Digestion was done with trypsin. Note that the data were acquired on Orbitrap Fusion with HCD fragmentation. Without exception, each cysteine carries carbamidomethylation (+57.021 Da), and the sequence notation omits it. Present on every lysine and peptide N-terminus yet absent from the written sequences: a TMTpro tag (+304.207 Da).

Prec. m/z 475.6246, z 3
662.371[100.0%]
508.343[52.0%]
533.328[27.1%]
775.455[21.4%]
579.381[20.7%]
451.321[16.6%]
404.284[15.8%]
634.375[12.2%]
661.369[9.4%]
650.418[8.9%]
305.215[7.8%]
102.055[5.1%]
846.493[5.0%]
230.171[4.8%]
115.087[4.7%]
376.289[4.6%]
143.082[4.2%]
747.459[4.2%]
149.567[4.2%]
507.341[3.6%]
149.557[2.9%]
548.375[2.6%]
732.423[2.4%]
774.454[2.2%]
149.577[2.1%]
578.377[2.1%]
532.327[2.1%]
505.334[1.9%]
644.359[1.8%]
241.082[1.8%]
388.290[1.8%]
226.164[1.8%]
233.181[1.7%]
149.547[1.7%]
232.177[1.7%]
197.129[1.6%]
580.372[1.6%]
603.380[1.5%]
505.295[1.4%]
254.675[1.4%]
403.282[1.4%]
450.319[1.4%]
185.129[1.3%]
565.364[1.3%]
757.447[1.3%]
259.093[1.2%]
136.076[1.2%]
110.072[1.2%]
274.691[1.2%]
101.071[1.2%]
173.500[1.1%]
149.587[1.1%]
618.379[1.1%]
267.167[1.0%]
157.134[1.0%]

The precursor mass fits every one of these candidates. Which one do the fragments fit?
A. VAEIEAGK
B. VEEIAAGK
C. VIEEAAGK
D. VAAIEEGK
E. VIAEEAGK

Answer: B
Matched fragment ions of the b and y series: 7 for A, 11 for B, 9 for C, 5 for D and 7 for E.

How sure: confident, 99%
Fragment assignments: 102.055 imm. E, 115.087 int. AA-CO, 143.082 int. AA, 157.134 int. IA-CO, 185.129 int. IA, 226.164 y1++, 241.082 int. EE-H2O, 254.675 y2++, 259.093 int. EE, 305.215 cleaved tag, 376.289 a1+, 404.284 b1+, 451.321 y1+, 505.334 a2+, 508.343 y2+, 533.328 b2+, 579.381 y3+, 634.375 a3+, 644.359 b3-H2O+, 650.418 y4+, 662.371 b3+, 747.459 a4+, 757.447 b4-H2O+, 775.455 b4+, 846.493 b5+